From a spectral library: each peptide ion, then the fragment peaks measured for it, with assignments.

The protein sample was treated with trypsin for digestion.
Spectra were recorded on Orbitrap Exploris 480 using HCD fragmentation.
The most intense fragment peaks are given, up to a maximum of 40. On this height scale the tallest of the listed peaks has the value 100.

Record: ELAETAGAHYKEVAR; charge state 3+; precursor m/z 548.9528
102.056 9 a1
110.072 9 H immonium
129.103 31
147.114 12
157.134 41
175.120 9 y1
185.129 87
197.130 13
201.089 13
215.140 29 a2
243.135 13 b2
284.198 38
347.188 11
407.245 15
451.749 11 y7(2+)
456.279 13
456.779 94
486.271 11
487.268 9 y8(2+)
491.798 14
492.299 62
515.781 17 y9(2+)
551.299 31 y10(2+)
592.817 9 y11-H2O(2+)
601.819 43 y11(2+)
613.327 14
657.337 18 y12-H2O(2+)
666.341 28 y12(2+)
699.395 42
700.394 76
701.861 51 y13(2+)
765.431 15 y6
812.476 39
813.482 100
902.495 15 y7
911.549 13
912.551 67
950.556 12
968.573 10
983.587 24
P(correct): 99%

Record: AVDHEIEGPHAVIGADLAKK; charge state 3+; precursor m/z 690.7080
110.072 23 H immonium
129.103 100 y1-H2O
143.119 34 a2
147.114 18 y1
171.114 15 b2
200.141 20 int AK
384.153 21
459.333 21 y4
529.260 43
543.256 93 b10(2+)
546.266 15
552.246 27 b5
564.786 19
578.776 85 b11(2+)
595.663 29 y17(3+)
628.311 54 b12(2+)
633.299 59
634.004 25 y18(3+)
634.324 28
634.667 15
638.881 18 y13(2+)
681.832 18
684.847 19 b13(2+)
685.030 17 precursor-NH3(3+)
702.413 33 y7
732.361 41
759.932 21 y15(2+)
794.376 24 b7
806.391 53 b16(2+)
815.495 44 y8
824.463 34 y16(2+)
851.401 16 b8
863.439 19
879.432 73
893.497 18
898.476 18
914.571 31 y9
950.508 19 y18(2+)
978.513 21
985.609 35 y10
P(correct): 99%

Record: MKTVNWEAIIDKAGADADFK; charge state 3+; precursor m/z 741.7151
104.054 12 M immonium
110.072 9
120.082 12 F immonium
129.103 100 y1-H2O
129.115 6
136.077 10
147.114 12 y1
201.125 7 int TV
260.145 17 b2
294.183 36 y2
315.170 7 int TVN
361.193 11 b3
480.246 12 y4
575.792 8 y11(2+)
629.290 7
648.876 7
698.364 7
723.333 21 y7
732.389 6
735.704 7 precursor-H2O(3+)
794.373 24 y8
825.922 12
857.406 6
874.435 7
882.436 14 y16(2+)
922.472 8 y9
931.975 9 y17(2+)
932.479 12 y17(2+) M+1
960.466 11 b8
965.477 7 b18(2+)
966.465 6
982.496 30 y18(2+)
1037.488 17 y10
1046.568 7
1047.055 7
1073.563 9 b9
1150.573 17 y11
1263.664 6 y12
1334.728 8
1335.716 7
P(correct): 99%

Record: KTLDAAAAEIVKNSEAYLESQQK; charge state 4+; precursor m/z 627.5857
102.056 23 E immonium
104.054 13
120.081 10
129.103 35 y1-H2O
136.077 100 Y immonium
147.115 10 y1
201.088 10 int AE
233.167 12
249.159 10
336.193 10 b7(2+)
490.261 46 y4
491.273 14
529.305 11 b5
530.267 17
561.258 10
598.335 20
600.341 18 b6
602.309 9
619.308 87 y5
645.681 11
671.376 23 b7
729.377 24
732.390 44 y6
742.413 15 b8
747.891 9
762.396 10 y13(2+)
771.414 21 b15(2+)
774.925 12
806.936 33 b16(2+)
810.431 10 y14-NH3(2+)
828.428 9
861.473 11
871.462 32 b9
888.469 15 b17(2+)
888.944 9
895.455 14 y7
966.505 9 y8
968.518 18
984.538 20 b10
1083.606 24 b11
P(correct): 99%